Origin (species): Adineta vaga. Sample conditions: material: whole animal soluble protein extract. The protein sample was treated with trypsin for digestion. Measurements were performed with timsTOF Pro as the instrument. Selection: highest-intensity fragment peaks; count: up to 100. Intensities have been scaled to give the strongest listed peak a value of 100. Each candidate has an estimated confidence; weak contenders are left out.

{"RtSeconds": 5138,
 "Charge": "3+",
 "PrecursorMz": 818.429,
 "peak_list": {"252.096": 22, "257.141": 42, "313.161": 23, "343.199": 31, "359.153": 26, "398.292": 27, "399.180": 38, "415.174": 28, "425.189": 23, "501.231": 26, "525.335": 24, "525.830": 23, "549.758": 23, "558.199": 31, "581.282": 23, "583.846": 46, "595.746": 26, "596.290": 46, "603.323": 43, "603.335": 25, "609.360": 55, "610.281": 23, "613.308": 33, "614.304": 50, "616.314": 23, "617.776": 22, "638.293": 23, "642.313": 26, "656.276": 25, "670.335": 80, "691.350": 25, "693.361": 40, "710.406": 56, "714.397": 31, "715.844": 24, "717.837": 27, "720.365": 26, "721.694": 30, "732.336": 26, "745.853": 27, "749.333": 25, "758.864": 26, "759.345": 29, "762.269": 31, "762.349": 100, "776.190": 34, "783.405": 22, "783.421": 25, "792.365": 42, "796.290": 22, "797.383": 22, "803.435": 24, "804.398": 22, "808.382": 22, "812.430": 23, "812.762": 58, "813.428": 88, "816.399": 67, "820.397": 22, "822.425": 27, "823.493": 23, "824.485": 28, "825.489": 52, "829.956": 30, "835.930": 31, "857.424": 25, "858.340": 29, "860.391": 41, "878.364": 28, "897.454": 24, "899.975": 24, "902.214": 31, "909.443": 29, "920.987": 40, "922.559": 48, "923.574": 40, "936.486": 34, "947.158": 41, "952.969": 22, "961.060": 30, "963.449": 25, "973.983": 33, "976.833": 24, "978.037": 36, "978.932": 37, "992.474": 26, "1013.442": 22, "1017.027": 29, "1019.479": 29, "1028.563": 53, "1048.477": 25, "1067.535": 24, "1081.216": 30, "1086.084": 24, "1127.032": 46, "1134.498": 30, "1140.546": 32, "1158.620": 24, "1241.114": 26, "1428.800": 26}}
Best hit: HFNTLGINEFDDKVLTTIFTK
Confidence: 99%
Not ruled out: none in contention
PTMs: none
Chemical formula: C113H173N27O34
Calculated monoisotopic mass: 2452.2638 Da
Backbone bonds with an ion: 12 of 20
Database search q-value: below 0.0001
Matched peaks: {"609.360": "y5+", "710.406": "y6+", "823.493": "y7+", "922.559": "y8+", "525.830": "y9++", "714.397": "y12++", "835.930": "y14++", "920.987": "y16++", "1158.620": "y20++", "399.180": "b3+", "613.308": "b5+", "670.335": "b6+", "783.421": "b7+", "897.454": "b8+", "596.290": "b5-NH3+", "257.141": "a2+", "812.430": "p-H2O+++", "812.762": "p-NH3+++", "343.199": "int. DKV", "359.153": "int. DDK"}